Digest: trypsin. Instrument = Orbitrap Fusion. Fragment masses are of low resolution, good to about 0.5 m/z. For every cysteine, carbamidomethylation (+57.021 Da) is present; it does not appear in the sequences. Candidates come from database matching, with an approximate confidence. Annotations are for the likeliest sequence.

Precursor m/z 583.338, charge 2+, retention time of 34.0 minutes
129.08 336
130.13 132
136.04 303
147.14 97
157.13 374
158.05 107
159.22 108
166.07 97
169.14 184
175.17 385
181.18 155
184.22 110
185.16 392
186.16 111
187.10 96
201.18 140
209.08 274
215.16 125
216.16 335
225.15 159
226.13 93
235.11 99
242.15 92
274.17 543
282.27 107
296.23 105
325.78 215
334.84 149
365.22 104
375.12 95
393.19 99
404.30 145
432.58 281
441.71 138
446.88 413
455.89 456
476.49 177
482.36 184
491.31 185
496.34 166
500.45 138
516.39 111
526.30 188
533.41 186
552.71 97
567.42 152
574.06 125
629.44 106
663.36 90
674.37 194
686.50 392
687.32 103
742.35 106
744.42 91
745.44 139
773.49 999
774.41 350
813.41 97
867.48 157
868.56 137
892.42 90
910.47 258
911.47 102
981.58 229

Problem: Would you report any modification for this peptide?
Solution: Modifications to report: none.

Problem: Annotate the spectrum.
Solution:
157.13 → a2
175.17 → y1
185.16 → b2
274.17 → y2
365.22 → a4
393.19 → b4
446.88 → b9++ or y8-H2O++
455.89 → y8++
491.31 → y9++
516.39 → y4
629.44 → y5
686.50 → y6
687.32 → y6 isotope
745.44 → b8-H2O
773.49 → y7
774.41 → y7 isotope
892.42 → b9
910.47 → y8
911.47 → y8 isotope
981.58 → y9

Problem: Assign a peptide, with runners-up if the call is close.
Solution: ALAHSGILEVR (very high, 99%)

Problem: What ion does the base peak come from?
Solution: The peak at m/z 773.49 is assigned to y7, which represents the last 7 residues (SGILEVR), charge 1+.

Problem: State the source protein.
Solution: GntR family transcriptional regulator (MSMEI_2725, I7FKA9), residues 57 to 67.

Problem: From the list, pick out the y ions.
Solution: y1, y2, y4, y5, y6, y7, y8 and y9.